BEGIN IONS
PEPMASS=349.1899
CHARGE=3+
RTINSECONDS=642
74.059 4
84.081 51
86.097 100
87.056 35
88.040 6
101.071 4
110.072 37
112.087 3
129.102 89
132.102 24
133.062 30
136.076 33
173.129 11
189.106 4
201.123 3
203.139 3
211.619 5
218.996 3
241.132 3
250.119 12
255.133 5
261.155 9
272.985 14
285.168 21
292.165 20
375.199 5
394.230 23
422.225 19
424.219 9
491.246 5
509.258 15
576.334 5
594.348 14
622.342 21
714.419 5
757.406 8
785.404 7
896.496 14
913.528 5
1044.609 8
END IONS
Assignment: RQHSIYKN
Match confidence: confident, 99%
Formula: C45H72N16O13
Calculated monoisotopic mass: 1044.5465 Da
Precursor error: +1.3 ppm
Bond coverage: 6 of 7
From protein: E3 ubiquitin-protein ligase NEDD4-like (NEDD4L, Q96PU5)
Location: 864-871
Protein's organism: Homo sapiens
Precursor neutral mass: 1044.548 Da
Order not shown by the fragments: R1-Q2
Annotation: 84.08 = imm K-NH3, 86.10 = imm L/I, 87.06 = imm N, 101.07 = imm Q, 110.07 = imm H, 112.09 = imm R-NH3, 133.06 = y1, 136.08 = imm Y, 173.13 = internal SI-CO, 201.12 = internal SI, 211.62 = b3^2, 255.13 = b4^2, 261.16 = y2, 285.17 = b2, 292.17 = internal YK, 394.23 = a3, 422.23 = b3, 424.22 = y3, 491.25 = b4-H2O, 509.26 = b4, 594.35 = a5, 622.34 = b5, 757.41 = a6, 785.40 = b6

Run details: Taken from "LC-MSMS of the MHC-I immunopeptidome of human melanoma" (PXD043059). Sampled organism(s): Homo sapiens. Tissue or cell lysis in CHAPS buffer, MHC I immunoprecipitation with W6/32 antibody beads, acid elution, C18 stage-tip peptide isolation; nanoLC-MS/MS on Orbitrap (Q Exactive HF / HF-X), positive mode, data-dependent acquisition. Sample conditions: extract: MHC class I immunoprecipitated peptides. No protease digestion was performed before the peptides were measured.